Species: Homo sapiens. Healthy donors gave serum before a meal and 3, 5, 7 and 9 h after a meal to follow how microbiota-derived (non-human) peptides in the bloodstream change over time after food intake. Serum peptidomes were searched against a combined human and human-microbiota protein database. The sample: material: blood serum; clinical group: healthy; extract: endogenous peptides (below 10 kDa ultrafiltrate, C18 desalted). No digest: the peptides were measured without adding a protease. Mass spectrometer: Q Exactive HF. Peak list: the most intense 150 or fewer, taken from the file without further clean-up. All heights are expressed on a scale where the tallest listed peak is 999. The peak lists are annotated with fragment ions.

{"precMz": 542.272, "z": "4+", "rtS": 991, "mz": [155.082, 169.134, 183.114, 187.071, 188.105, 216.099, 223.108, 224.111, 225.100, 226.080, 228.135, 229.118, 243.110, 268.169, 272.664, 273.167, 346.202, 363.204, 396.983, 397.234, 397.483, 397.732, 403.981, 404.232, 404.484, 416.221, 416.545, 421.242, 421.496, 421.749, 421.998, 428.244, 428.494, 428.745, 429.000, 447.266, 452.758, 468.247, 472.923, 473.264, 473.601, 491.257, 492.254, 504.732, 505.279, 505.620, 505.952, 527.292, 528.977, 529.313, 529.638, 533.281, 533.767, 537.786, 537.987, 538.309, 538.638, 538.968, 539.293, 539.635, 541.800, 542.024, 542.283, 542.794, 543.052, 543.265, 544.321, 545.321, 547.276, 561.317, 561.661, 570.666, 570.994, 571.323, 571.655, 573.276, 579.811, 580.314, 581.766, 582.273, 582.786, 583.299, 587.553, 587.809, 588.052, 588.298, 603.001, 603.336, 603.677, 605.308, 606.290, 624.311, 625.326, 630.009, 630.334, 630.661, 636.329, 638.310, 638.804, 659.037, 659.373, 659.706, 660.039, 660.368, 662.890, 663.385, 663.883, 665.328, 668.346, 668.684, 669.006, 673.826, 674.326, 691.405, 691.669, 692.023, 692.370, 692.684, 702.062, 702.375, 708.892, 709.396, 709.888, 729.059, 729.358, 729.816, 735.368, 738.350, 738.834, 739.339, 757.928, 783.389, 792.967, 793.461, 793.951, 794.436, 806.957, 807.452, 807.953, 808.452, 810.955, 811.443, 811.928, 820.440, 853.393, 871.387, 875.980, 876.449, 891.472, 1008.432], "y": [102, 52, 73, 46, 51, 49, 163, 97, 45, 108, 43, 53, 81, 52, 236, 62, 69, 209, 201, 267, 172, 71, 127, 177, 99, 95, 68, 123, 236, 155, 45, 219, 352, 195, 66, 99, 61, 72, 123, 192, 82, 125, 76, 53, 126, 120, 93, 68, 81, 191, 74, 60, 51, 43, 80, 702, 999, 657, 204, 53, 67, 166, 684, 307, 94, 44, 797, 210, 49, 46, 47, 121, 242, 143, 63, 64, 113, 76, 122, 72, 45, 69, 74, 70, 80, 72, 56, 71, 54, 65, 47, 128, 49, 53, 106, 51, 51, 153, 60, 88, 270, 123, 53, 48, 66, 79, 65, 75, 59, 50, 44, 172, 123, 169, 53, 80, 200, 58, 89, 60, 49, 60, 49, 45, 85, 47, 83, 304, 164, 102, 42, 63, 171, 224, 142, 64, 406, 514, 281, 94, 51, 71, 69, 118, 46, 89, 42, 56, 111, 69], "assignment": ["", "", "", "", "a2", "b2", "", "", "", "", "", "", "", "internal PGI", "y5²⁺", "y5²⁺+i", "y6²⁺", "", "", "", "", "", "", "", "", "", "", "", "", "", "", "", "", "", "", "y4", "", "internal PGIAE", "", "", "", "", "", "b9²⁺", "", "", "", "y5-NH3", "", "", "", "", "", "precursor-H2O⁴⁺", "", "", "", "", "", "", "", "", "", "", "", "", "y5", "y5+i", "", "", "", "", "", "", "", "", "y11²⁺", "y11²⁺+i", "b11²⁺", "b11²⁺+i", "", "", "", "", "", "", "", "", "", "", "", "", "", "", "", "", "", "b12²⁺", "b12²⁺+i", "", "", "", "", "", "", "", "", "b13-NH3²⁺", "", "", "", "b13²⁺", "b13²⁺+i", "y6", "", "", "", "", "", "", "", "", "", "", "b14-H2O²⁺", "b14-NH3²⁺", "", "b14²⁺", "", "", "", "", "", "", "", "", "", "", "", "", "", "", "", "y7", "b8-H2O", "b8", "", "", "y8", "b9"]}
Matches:
* NTKESSSHHPGIAEFPSRGK - 0.90
Modified residues: none
Formula: C92H144N30O31
Theoretical neutral mass: 2165.0614 Da
Backbone bonds with an ion: 9 of 19
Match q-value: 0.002
Protein's organism: Homo sapiens
Observed mass: 2165.059 Da
Stretches of unproven order: N1-T2, K3-H8, P10-G11, S17-K20